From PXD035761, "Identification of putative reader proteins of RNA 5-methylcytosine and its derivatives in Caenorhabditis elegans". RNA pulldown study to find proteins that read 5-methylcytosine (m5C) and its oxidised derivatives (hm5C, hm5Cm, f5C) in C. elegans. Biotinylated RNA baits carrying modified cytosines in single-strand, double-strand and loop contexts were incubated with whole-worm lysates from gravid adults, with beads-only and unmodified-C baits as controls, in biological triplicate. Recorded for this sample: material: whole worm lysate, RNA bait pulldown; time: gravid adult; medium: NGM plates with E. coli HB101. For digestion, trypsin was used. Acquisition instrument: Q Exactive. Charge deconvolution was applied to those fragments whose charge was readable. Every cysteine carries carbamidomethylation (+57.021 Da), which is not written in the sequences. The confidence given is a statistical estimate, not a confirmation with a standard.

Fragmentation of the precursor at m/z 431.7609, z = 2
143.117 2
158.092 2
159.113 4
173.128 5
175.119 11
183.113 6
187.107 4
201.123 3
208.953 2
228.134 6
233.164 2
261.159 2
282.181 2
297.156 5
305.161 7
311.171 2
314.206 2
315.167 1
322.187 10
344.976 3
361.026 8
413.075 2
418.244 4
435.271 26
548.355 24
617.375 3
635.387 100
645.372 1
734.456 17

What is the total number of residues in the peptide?
Its length is 8 residues.

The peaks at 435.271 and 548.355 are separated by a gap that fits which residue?
The gap equals 113.084 and corresponds to leucine or isoleucine (L/I), which has a residue mass of 113.084.

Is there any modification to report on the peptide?
Modifications to report: none.

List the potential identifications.
GAVSILFR (99%)

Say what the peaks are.
158.092 (y1-NH3+); 159.113 (int. VS-CO); 173.128 (int. SI-CO); 175.119 (y1+); 183.113 (int. SI-H2O); 187.107 (int. VS); 201.123 (int. SI); 228.134 (b3+); 233.164 (int. LF-CO); 261.159 (int. LF); 297.156 (b4-H2O+); 305.161 (y2-NH3+); 314.206 (int. SIL); 315.167 (b4+); 322.187 (y2+); 418.244 (y3-NH3+); 435.271 (y3+); 548.355 (y4+); 617.375 (y5-H2O+); 635.387 (y5+); 734.456 (y6+)

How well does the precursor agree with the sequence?
Compared with the calculated m/z (431.7609), the error amounts to 0.0 ppm.

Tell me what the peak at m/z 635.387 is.
That's y5+ at m/z 635.387, in other words the last 5 residues (SILFR), charge 1+.

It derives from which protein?
Propionyl-CoA carboxylase beta chain, mitochondrial (pccb-1, Q20676), residues 463 to 470.